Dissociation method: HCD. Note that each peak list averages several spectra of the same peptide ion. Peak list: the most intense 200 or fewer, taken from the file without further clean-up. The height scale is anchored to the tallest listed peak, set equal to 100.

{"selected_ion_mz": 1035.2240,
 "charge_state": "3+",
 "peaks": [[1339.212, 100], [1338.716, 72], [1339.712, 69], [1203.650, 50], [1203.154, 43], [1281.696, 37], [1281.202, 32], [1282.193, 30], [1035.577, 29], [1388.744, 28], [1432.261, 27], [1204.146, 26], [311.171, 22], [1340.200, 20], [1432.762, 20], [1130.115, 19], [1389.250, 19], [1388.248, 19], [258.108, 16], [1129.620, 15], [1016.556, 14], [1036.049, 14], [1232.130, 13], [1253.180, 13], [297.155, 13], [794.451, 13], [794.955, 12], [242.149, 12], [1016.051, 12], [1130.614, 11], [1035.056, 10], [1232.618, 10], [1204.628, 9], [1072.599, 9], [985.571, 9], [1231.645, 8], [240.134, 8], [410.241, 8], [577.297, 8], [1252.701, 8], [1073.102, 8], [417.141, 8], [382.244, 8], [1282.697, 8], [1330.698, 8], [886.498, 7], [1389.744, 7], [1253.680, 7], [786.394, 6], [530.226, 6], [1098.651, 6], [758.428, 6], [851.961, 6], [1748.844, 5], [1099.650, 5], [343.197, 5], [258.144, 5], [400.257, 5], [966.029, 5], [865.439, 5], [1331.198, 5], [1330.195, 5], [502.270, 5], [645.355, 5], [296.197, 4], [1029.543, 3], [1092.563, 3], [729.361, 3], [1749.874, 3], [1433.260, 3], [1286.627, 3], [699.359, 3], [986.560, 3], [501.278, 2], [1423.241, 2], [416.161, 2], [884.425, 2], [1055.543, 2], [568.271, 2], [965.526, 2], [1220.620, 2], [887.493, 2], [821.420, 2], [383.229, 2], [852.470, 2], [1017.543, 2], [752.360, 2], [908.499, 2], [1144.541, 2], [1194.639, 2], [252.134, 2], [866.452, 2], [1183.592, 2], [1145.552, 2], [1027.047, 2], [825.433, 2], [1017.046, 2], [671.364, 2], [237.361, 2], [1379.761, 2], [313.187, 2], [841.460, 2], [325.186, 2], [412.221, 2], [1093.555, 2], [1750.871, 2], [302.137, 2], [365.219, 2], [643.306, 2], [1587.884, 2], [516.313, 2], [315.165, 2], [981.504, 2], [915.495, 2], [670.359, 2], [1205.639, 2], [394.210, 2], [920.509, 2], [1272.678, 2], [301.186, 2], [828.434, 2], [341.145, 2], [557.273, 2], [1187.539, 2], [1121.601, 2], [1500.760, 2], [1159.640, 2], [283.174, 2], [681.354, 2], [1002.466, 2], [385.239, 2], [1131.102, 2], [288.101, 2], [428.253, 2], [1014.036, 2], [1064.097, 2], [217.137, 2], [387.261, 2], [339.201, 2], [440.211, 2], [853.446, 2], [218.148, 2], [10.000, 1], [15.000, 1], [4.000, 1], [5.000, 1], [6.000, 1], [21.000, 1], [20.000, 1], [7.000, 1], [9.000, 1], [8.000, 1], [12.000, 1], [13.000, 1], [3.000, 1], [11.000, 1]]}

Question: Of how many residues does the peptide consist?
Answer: 27 amino acid residues.

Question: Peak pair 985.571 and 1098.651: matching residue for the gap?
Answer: Delta = 113.080; match: leucine or isoleucine (L/I) (residue mass 113.084).

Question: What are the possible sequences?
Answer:
* AGLSVDGVFNLTNIDRWFLVQIEELVR - 0.99

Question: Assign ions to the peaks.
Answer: GLS-18 internal at 240.134; b3 at 242.149; GLS internal at 258.144; SVD internal at 302.137; b4-18 at 311.171; a5 at 400.257; b5-18 at 410.241; b5 at 428.253; y4 at 516.313; y5 at 645.355; a8 at 671.364; b8-18 at 681.354; b8 at 699.359; y6 at 758.428; y12^2 at 794.451; y12^2+i at 794.955; b9-18 at 828.434; y13^2 at 851.961; y13^2+i at 852.470; y7 at 886.498; y7+i at 887.493; y14^2 at 908.499; y15^2 at 965.526; y15^2+i at 966.029; y8 at 985.571; y8+i at 986.560; y16^2 at 1016.051; y16^2+i at 1016.556; y16^2+2i at 1017.046; y16^2+3i at 1017.543; precursor-17^3 at 1029.543; b11-18 at 1055.543; y17-17^2 at 1064.097; y17^2 at 1072.599; y17^2+i at 1073.102; y9 at 1098.651; y9+i at 1099.650; y18^2 at 1129.620; y18^2+i at 1130.115; y18^2+2i at 1130.614; y18^2+3i at 1131.102; y19-17^2 at 1194.639; y19^2 at 1203.154; y19^2+i at 1203.650; y19^2+2i at 1204.146; y19^2+3i at 1204.628; y20^2 at 1252.701; y21-17^2 at 1272.678; y21^2 at 1281.202; y21^2+i at 1281.696; y21^2+2i at 1282.193; y21^2+3i at 1282.697; y22-17^2 at 1330.195; y22-17^2+i at 1330.698; y22-17^2+2i at 1331.198; y22^2 at 1338.716; y22^2+i at 1339.212; y22^2+2i at 1339.712; y22^2+3i at 1340.200; y23-17^2 at 1379.761; y23^2 at 1388.248; y23^2+i at 1388.744; y23^2+2i at 1389.250; y23^2+3i at 1389.744; y24-17^2 at 1423.241; y12 at 1587.884

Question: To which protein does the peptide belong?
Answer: Carbamoyl phosphate synthase large chain (carB, P00968), residues 445 to 471.